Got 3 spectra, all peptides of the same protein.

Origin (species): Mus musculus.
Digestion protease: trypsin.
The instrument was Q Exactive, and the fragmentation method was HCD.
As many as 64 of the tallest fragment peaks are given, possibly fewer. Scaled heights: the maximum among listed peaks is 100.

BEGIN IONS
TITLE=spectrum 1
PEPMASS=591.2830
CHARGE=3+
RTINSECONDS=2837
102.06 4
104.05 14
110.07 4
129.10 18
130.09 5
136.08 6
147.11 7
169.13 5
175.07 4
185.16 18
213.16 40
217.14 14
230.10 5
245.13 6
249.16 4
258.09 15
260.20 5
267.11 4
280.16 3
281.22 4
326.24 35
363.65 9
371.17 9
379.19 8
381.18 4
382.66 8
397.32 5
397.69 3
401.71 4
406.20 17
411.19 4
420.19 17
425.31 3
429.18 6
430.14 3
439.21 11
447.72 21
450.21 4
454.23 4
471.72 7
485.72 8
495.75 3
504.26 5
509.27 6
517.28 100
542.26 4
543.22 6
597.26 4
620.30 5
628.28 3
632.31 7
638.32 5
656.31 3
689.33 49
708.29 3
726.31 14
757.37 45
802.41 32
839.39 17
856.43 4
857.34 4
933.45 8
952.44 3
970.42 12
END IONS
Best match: DSKHEELMLGDPC(+57.02)LK 0.99
Peak assignments: 102.06 imm E, 104.05 imm M, 110.07 imm H, 129.10 y1-H2O, 130.09 y1-NH3, 147.11 y1, 175.07 a2, 217.14 internal-LM-CO, 230.10 internal-PC(+57.02)-CO, 245.13 internal-LM, 258.09 internal-PC(+57.02), 260.20 y2, 267.11 internal-HE, 363.65 b6++, 371.17 internal-PC(+57.02)L, 401.71 y7++, 411.19 b7-H2O++, 420.19 b7++, 430.14 internal-GDPC(+57.02), 450.21 b4-H2O, 485.72 b8++, 517.28 y4, 542.26 b9++, 597.26 b5, 628.28 b11++, 632.31 y5, 689.33 y6, 708.29 b6-H2O, 726.31 b6, 802.41 y7, 839.39 b7, 933.45 y8, 970.42 b8

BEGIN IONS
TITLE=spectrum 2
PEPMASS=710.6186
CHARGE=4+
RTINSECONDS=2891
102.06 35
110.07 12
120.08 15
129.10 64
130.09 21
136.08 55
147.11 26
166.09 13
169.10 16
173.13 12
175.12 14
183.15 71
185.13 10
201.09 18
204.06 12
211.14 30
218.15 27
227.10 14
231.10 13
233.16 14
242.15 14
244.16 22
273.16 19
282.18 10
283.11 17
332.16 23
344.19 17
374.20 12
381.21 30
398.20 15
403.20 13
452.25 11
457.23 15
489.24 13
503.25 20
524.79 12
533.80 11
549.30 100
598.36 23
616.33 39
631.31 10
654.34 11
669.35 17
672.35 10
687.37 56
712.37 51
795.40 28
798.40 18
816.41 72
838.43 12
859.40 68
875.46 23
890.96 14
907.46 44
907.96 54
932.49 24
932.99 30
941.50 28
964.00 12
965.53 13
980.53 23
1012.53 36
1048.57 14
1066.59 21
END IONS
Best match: SGKTELAEPIAIRPTSETVM(+15.99)YPAYAK 0.99
Peak assignments: 102.06 imm E, 129.10 y1-H2O, 130.09 y1-NH3, 136.08 imm Y, 147.11 y1, 169.10 internal-PA, 183.15 internal-PI-CO, 185.13 internal-LA, 201.09 internal-AE, 211.14 internal-PI, 218.15 y2, 227.10 internal-EP, 231.10 internal-TE, 273.16 b3, 282.18 internal-PIA, 332.16 internal-YPA, 344.19 b7++, 374.20 b4, 381.21 y3, 403.20 internal-PAYA, 452.25 y4, 457.23 b9++, 503.25 b5, 549.30 y5, 616.33 b6, 669.35 b7-H2O, 687.37 b7, 712.37 y6, 795.40 y7-CH4SO, 798.40 b8-H2O, 816.41 b8, 859.40 y7, 875.46 y16-CH4SO++, 907.46 y16++, 907.96 y16++ M+1, 932.49 b18-H2O++, 932.99 b18-H2O++ M+1, 941.50 b18++, 964.00 y17++, 980.53 y18-CH4SO++, 1012.53 y18++

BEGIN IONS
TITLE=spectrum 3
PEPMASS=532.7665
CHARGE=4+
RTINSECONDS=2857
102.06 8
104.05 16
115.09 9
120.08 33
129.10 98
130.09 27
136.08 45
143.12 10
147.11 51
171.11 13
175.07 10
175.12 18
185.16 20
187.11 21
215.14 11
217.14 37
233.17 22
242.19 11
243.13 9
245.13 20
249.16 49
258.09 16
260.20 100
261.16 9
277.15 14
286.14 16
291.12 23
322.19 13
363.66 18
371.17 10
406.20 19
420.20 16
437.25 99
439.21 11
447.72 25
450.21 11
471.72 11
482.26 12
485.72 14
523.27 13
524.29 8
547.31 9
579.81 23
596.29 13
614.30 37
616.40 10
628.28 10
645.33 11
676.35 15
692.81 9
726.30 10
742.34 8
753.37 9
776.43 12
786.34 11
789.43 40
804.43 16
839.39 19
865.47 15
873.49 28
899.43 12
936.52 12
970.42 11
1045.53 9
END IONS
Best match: DSKHEELMLGDPC(+57.02)LKDLK 0.99
Peak assignments: 102.06 imm E, 104.05 imm M, 129.10 y1-H2O, 130.09 y1-NH3, 147.11 y1, 175.07 a2, 242.19 y2-H2O, 260.20 y2, 286.14 internal-LGD, 363.66 b6++, 371.17 internal-PC(+57.02)L, 420.20 b7++, 437.25 y7++, 450.21 b4-H2O, 485.72 b8++, 523.27 y9++, 579.81 y10++, 614.30 internal-PC(+57.02)LKD, 616.40 y5, 628.28 b11++, 645.33 y11++, 726.30 b6, 776.43 y6, 839.39 b7, 873.49 y7, 970.42 b8, 1045.53 y9

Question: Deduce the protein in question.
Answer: Bifunctional glutamate/proline--tRNA ligase (Eprs1, Q8CGC7).